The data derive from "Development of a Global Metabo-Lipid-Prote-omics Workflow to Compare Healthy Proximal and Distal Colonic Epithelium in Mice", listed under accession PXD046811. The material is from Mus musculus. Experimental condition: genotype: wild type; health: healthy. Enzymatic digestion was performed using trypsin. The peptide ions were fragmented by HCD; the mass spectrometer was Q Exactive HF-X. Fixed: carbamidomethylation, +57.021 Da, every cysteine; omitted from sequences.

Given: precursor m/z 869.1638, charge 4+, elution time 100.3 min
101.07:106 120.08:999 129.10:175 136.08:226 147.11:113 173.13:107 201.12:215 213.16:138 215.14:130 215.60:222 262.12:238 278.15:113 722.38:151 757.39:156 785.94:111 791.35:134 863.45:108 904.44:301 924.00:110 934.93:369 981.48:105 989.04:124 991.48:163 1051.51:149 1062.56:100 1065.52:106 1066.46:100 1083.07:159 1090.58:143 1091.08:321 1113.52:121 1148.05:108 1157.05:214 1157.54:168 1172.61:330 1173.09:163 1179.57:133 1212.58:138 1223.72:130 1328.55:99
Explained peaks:
- y1, 147.11
- y2, 278.15
- y17^2+, 934.93
- y18^2+, 991.48
- y21^2+, 1148.05
- b6, 791.35
- b7, 904.44
- b8, 1051.51
- b9, 1179.57
- y1-H2O, 129.10
- imm(Q), 101.07
- imm(F), 120.08
- imm(Y), 136.08
Top hit: FRCPETLFQPS[Dehydrated]FIGMESAGIHETTYNSIMK
Confidence: very low, 35%
Other contenders: none
Observed mass: 3472.626 Da